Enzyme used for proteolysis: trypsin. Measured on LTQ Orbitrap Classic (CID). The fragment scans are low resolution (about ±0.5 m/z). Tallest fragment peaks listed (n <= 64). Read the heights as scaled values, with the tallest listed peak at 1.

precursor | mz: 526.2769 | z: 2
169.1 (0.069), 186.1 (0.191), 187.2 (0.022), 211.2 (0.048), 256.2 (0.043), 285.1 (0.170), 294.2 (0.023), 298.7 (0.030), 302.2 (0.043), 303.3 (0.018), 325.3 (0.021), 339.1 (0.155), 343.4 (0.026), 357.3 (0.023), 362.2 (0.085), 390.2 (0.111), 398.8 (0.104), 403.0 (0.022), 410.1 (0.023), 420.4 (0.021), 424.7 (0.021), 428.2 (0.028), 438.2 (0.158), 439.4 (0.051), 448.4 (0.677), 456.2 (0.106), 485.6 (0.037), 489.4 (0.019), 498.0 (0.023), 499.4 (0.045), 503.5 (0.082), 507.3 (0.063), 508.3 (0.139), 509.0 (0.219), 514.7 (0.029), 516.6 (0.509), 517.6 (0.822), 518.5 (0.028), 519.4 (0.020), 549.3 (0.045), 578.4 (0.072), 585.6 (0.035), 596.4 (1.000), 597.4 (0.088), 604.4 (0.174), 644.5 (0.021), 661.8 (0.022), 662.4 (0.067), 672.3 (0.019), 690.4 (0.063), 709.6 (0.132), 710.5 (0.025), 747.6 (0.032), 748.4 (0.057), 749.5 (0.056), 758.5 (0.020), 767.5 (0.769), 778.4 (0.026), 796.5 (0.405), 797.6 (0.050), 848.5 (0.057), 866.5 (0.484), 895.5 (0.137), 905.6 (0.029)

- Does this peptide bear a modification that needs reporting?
  None to report.

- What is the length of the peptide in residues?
  Length: 9 residues.

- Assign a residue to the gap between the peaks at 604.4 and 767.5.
  The difference is 163.1, which corresponds to tyrosine (Y), residue mass 163.1.

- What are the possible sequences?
  1) GQVYTLNEK (high)

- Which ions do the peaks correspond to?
  169.1 b2-NH3, 186.1 b2, 285.1 b3, 390.2 y3, 448.4 b4, 503.5 y4, 517.6 precursor-H2O++, 549.3 b5, 604.4 y5, 644.5 b6-H2O, 662.4 b6, 758.5 b7-H2O, 767.5 y6, 848.5 y7-H2O, 866.5 y7, 905.6 b8

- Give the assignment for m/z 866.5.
  mz=866.5; ion=y7; description=the last 7 residues (VYTLNEK), charge 1+

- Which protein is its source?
  DUF5053 domain-containing protein (GAN75_03015, A0A139JUN9), residues 102 to 110 (not unique: other genes encoding it, 1).